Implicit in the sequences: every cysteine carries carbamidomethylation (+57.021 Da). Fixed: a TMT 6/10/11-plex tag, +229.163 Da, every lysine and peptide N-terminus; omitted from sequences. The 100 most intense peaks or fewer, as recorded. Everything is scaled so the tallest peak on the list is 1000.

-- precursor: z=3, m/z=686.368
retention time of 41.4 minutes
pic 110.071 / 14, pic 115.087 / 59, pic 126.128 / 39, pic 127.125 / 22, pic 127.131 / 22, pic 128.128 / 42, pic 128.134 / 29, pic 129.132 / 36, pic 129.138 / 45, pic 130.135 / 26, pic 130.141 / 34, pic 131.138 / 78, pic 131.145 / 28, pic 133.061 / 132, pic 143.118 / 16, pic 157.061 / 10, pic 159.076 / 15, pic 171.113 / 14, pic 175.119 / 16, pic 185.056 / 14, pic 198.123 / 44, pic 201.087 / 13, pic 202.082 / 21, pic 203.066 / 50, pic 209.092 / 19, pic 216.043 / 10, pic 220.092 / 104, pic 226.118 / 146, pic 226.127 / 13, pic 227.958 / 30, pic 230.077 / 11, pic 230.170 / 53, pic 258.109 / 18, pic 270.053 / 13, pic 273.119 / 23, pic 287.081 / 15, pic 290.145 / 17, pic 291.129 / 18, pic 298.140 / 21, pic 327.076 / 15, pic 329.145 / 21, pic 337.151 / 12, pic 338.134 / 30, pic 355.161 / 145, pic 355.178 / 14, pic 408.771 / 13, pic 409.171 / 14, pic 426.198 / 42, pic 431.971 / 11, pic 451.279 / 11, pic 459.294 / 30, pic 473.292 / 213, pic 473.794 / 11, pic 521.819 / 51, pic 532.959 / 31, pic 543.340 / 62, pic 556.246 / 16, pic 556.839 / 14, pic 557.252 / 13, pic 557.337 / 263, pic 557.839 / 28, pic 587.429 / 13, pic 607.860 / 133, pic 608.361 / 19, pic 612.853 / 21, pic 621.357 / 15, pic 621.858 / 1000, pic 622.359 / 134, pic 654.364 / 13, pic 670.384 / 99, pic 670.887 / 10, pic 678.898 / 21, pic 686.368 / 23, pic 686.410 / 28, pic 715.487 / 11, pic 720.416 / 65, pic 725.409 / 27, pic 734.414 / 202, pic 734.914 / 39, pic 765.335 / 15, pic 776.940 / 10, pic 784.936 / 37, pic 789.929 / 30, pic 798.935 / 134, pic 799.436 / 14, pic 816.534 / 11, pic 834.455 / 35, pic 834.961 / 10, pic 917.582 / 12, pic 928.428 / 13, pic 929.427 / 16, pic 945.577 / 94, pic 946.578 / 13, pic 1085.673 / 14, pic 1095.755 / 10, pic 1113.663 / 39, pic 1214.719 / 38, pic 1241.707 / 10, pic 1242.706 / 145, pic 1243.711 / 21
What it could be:
1. KQTEPAEPQEAVASN (prob. 99%)
Mods: only the fixed ones | Cleavages seen: 14 of 14 | Source protein: Large ribosomal subunit protein uL1m (mRpL1, Q9VHT5) | Position in protein: 340-354 | Order taken from the database: none
Fragment matches:
y1 133.061
y2 220.092
y3 291.129
b1 587.429
b2 715.487
b3 816.534
b3 2+ 408.771
b4 945.577
b4 2+ 473.292
b5 2+ 521.819
b6 1113.663
b6 2+ 557.337
b7 1242.706
b7 2+ 621.858
b8 2+ 670.384
b9 2+ 734.414
b10 2+ 798.935
b11 2+ 834.455
y2-H2O 202.082
y2-NH3 203.066
y3-H2O 273.119
b7-H2O 2+ 612.853
b9-H2O 2+ 725.409
b10-H2O 2+ 789.929
a4 917.582
a6 1085.673
a7 1214.719
p 3+ 686.368
internal-AV-CO 143.118
internal-AS 159.076
internal-AV 171.113
internal-PQ-CO 198.123
internal-AE 201.087
internal-PQ 226.118
internal-QE 258.109
internal-EPA 298.140
internal-QEA 329.145
internal-EPQ-H2O 337.151
internal-EPQ 355.161
internal-AEPQ 426.198
cleaved tag 230.170
reporter ion 126.128
reporter ion 127.125
reporter ion 127.131
reporter ion 128.128
reporter ion 128.134
reporter ion 129.132
reporter ion 129.138
reporter ion 130.135
reporter ion 130.141
reporter ion 131.138
reporter ion 131.145
b4 2+ 13C 473.794
b6 2+ 13C 557.839
b7 2+ 13C 622.359
b8 2+ 13C 670.887
b9 2+ 13C 734.914
b10 2+ 13C 799.436
b11 2+ 13C 834.961
b4 13C 946.578
b7 13C 1243.711

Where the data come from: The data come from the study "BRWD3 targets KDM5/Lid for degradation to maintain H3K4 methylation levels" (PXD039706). The biological source of the sample is Drosophila melanogaster. Experimental condition: material: embryos; time: 18-24 h after egg laying; extract: anti-HA immunoprecipitation; mixed conditions: BRWD3-HA IP and Oregon-R control IP, 3 replicates each. Digested with trypsin. Peptides were fragmented with HCD and the spectra were recorded on Orbitrap Fusion.